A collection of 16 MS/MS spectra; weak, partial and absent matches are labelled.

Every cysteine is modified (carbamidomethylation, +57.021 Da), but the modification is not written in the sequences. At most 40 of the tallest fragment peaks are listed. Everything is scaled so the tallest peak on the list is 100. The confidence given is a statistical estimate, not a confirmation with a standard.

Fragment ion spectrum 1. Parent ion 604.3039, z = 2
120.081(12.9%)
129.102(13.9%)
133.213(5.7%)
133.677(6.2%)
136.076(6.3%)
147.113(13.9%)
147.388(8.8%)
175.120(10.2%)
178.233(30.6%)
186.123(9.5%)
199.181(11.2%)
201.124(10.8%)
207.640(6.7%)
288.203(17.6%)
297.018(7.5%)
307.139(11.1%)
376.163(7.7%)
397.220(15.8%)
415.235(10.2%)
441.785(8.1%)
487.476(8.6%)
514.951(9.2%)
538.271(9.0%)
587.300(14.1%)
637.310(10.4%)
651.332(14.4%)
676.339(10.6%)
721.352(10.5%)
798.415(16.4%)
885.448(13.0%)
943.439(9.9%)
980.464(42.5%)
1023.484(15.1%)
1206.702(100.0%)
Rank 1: not identified
Observed mass: 1206.593 Da

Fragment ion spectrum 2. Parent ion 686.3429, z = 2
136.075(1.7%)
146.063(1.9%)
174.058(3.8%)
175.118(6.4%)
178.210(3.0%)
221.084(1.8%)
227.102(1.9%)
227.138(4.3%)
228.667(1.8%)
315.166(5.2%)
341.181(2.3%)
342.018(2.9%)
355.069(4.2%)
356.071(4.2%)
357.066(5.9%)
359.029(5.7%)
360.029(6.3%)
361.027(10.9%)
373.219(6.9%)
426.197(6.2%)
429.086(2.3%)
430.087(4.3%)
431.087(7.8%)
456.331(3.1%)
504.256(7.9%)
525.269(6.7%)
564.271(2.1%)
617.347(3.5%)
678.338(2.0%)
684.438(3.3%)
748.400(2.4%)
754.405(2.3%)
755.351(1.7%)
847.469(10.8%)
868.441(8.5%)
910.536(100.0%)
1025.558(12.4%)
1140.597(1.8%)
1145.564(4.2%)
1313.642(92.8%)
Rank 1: MAAVSSAHLQNSR - 0.50
Observed mass: 1370.671 Da
Annotated peaks:
* 868.441 = b9
* 504.256 = y4
* 175.118 = y1
* 617.347 = y5
* 754.405 = y6
* 755.351 = b8

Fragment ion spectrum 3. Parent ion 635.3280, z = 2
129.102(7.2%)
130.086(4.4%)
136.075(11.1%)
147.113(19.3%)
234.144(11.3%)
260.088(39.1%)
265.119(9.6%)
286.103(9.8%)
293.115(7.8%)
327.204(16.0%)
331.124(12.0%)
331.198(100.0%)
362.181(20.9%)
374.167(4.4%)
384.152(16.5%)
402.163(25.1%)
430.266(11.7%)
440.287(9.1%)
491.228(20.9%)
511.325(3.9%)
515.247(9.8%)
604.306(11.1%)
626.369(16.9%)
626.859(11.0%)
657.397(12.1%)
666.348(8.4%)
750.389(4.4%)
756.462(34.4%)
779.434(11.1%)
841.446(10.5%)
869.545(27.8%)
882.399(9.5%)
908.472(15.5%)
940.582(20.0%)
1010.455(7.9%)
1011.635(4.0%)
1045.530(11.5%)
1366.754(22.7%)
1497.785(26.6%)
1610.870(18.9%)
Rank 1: no reliable match
Observed mass: 1268.641 Da

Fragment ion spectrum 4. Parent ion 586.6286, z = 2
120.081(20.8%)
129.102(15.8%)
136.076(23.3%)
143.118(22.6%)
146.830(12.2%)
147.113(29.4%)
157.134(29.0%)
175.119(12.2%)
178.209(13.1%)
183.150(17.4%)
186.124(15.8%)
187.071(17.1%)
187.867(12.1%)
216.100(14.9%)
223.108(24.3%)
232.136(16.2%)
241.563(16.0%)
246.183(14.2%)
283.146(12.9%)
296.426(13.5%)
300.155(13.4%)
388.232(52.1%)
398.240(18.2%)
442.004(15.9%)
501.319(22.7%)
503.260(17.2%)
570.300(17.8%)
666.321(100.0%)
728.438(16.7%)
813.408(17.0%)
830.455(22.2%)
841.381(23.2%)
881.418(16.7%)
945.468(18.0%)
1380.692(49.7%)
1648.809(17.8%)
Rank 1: none found
Observed mass: 1171.243 Da

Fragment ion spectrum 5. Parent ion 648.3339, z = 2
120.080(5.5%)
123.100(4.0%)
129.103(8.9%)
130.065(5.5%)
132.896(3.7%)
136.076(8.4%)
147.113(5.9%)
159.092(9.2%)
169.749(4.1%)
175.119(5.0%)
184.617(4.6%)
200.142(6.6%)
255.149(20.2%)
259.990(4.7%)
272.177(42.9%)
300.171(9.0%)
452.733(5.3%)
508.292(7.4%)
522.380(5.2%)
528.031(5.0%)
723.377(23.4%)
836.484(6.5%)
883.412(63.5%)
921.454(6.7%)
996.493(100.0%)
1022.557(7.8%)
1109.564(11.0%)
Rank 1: WLLCSQGLYR - 0.90
PTMs: only the fixed ones
Chemical formula: C59H90N16O15S
Bonds covered: 6 of 9
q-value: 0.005
Observed mass: 1294.653 Da
Annotated peaks:
* 996.493 = y8
* 883.412 = y7
* 272.177 = a2
* 723.377 = y6
* 1109.564 = y9
* 159.092 = imm. W
* 300.171 = b2
* 136.076 = imm. Y
* 508.292 = y4
* 175.119 = y1

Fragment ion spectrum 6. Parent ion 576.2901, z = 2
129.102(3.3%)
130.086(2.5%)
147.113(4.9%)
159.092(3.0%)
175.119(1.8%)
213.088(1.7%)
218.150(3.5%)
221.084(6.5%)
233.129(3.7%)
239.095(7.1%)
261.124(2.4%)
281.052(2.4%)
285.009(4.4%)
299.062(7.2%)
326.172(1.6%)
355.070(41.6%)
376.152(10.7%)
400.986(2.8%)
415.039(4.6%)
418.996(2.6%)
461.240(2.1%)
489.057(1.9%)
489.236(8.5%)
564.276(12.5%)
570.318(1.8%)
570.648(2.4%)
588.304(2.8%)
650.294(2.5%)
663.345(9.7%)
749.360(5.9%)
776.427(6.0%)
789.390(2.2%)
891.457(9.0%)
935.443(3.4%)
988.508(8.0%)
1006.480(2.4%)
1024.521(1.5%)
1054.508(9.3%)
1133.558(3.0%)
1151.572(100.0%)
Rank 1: YPIDVYPER - 0.60; alternatively YPDIVYPER - 0.20
Observed mass: 1150.566 Da
Annotated peaks (best match):
* 1151.572 = precursor
* 564.276 = y4
* 663.345 = y5
* 891.457 = y7
* 489.236 = b4
* 988.508 = y8
* 233.129 = a2
* 588.304 = b5
* 261.124 = b2
* 461.240 = a4
* 175.119 = y1

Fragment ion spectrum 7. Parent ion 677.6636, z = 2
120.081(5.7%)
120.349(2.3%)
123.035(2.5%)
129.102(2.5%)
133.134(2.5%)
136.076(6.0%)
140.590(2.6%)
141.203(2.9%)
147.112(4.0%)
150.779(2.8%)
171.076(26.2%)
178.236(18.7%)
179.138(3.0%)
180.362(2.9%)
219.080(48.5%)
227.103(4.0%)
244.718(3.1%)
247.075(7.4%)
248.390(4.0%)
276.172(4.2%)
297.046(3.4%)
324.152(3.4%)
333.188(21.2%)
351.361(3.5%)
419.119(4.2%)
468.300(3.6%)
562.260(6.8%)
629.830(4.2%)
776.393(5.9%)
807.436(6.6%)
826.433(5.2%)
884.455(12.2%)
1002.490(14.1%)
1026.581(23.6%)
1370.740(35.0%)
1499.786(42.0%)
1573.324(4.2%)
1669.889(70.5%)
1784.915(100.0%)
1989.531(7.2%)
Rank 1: no peptide assigned
Observed mass: 1353.313 Da

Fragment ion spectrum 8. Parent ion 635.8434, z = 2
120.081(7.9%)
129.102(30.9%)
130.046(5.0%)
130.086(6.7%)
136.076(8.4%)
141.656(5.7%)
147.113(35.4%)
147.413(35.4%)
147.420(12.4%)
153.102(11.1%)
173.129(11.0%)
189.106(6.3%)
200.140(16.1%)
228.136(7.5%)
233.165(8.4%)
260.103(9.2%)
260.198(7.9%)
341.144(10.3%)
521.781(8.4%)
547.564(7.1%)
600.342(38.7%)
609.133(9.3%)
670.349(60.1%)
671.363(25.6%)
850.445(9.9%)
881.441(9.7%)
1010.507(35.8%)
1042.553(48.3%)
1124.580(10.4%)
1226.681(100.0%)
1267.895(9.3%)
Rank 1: no confident match
Observed mass: 1269.672 Da

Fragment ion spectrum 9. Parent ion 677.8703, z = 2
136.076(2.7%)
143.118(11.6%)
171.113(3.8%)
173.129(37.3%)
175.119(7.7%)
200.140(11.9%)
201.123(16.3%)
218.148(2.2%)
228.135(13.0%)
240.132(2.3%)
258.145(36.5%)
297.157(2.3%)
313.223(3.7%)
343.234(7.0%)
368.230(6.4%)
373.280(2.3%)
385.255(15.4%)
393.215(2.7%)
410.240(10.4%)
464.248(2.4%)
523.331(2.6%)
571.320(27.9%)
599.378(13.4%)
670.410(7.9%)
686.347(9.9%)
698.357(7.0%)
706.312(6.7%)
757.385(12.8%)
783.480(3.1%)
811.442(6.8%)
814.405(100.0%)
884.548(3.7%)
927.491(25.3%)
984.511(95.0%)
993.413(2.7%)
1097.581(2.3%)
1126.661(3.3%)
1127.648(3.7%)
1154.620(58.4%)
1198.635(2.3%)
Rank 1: not identified
Observed mass: 1353.726 Da

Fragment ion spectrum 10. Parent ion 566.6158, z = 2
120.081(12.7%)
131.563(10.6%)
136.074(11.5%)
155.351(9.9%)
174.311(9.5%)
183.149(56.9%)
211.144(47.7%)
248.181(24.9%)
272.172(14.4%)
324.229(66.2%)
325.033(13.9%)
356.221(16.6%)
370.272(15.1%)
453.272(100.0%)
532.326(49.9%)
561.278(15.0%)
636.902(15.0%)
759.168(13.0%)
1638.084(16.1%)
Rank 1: no reliable match
Observed mass: 1131.217 Da

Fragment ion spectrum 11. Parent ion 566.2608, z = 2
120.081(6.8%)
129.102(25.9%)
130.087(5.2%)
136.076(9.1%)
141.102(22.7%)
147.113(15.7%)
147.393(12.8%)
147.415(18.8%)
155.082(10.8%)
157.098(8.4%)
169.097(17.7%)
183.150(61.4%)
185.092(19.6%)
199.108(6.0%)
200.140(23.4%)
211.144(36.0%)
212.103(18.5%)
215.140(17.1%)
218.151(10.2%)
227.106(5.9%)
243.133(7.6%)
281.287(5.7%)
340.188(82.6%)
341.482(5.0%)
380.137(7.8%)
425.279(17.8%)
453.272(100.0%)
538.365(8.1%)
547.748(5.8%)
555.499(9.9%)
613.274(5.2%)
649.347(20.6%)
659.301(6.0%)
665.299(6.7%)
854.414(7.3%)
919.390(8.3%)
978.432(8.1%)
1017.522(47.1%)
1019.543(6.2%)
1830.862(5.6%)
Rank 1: none found
Observed mass: 1130.507 Da

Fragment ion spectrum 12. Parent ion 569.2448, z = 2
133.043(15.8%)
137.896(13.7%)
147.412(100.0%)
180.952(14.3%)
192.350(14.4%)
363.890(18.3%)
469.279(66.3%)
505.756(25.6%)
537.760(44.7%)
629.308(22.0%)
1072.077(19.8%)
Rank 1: NACYCPPQK - 0.90
PTMs: only the fixed ones
Chemical formula: C47H72N14O15S2
Bonds covered: 2 of 8
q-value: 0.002
Observed mass: 1136.475 Da
Annotated peaks:
* 469.279 = y4
* 629.308 = y5
* 133.043 = imm. C(cam)

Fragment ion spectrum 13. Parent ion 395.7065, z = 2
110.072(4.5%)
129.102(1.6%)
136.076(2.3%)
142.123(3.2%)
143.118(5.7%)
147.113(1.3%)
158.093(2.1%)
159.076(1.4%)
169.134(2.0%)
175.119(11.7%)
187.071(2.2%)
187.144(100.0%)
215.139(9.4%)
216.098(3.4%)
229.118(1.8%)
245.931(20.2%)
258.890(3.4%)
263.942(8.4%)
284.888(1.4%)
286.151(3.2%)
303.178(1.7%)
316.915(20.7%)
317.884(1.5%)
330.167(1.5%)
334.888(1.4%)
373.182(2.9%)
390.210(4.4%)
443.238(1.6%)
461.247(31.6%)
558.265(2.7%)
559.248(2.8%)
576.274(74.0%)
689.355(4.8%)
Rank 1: TLDASQR - 0.95
PTMs: none
Chemical formula: C31H55N11O13
Bonds covered: 6 of 6
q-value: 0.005
Observed mass: 789.398 Da
Annotated peaks:
* 187.144 = a2
* 576.274 = y5
* 461.247 = y4
* 175.119 = y1
* 215.139 = b2
* 689.355 = y6
* 390.210 = y3
* 216.098 = int(SQ)
* 286.151 = y2-NH3
* 373.182 = y3-NH3
* 559.248 = y5-NH3
* 558.265 = y5-H2O
* 187.071 = int(DA)
* 158.093 = y1-NH3
* 229.118 = int(LD)
* 303.178 = y2
* 443.238 = y4-H2O
* 330.167 = b3
* 159.076 = int(AS)

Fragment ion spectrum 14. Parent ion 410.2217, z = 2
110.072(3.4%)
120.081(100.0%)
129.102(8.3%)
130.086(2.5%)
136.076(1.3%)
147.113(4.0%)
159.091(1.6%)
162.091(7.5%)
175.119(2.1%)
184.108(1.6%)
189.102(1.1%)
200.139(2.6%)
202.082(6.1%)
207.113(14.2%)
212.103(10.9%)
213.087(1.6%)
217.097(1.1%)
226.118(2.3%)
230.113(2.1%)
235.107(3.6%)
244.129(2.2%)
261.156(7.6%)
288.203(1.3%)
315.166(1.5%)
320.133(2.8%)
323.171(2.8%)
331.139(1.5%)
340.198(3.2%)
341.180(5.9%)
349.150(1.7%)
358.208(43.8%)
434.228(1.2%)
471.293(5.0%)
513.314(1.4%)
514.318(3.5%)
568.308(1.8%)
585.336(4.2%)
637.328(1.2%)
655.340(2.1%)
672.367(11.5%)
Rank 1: FSNLPNK - 0.95
PTMs: none
Chemical formula: C37H58N10O11
Bonds covered: 6 of 6
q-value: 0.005
Observed mass: 818.429 Da
Annotated peaks:
* 120.081 = imm. F
* 358.208 = y3
* 207.113 = a2
* 672.367 = y6
* 212.103 = int(PN)
* 129.102 = y1-H2O
* 261.156 = y2
* 202.082 = int(SN)
* 341.180 = y3-NH3
* 471.293 = y4
* 585.336 = y5
* 147.113 = y1
* 235.107 = b2
* 340.198 = y3-H2O
* 130.086 = y1-NH3
* 244.129 = y2-NH3
* 655.340 = y6-NH3
* 568.308 = y5-NH3
* 349.150 = b3
* 184.108 = int(PN-CO)
* 331.139 = b3-H2O
* 315.166 = int(SNL)
* 217.097 = b2-H2O

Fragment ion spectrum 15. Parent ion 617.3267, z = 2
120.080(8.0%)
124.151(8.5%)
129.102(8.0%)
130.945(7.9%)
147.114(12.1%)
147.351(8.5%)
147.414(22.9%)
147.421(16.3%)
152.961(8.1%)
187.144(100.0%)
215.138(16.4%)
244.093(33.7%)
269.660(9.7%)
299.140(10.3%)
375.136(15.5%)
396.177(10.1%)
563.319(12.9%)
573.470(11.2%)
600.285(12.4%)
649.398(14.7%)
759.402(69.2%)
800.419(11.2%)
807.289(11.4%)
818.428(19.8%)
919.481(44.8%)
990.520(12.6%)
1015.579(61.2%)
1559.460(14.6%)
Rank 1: unknown
Observed mass: 1232.639 Da

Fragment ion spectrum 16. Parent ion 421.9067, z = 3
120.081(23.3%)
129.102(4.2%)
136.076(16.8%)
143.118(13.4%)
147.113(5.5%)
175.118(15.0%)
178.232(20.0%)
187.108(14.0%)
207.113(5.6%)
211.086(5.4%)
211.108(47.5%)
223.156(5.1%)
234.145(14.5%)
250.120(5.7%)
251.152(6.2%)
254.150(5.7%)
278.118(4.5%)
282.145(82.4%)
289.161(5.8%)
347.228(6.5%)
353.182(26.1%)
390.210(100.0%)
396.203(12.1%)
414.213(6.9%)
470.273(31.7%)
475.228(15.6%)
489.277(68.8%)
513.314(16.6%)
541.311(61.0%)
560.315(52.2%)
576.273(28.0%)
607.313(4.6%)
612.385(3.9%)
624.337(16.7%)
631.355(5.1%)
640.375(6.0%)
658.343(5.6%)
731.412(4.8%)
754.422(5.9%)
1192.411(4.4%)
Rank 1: LRAEAVNYISK - 0.99
PTMs: none
Chemical formula: C56H94N16O17
Bonds covered: 7 of 10
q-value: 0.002
Observed mass: 1262.698 Da
Annotated peaks:
* 541.311 = b5
* 470.273 = b4
* 136.076 = imm. Y
* 624.337 = y5
* 513.314 = a5
* 234.145 = y2
* 347.228 = y3
* 640.375 = b6
* 754.422 = b7
* 147.113 = y1
* 607.313 = y5-NH3
* 129.102 = y1-H2O
* 612.385 = a6

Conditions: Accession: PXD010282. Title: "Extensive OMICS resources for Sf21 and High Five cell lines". The study's record names Spodoptera frugiperda and Trichoplusia ni. Peptides were produced with trypsin as the protease. Fragment peaks have been charge-reduced to 1+ wherever their charge could be determined.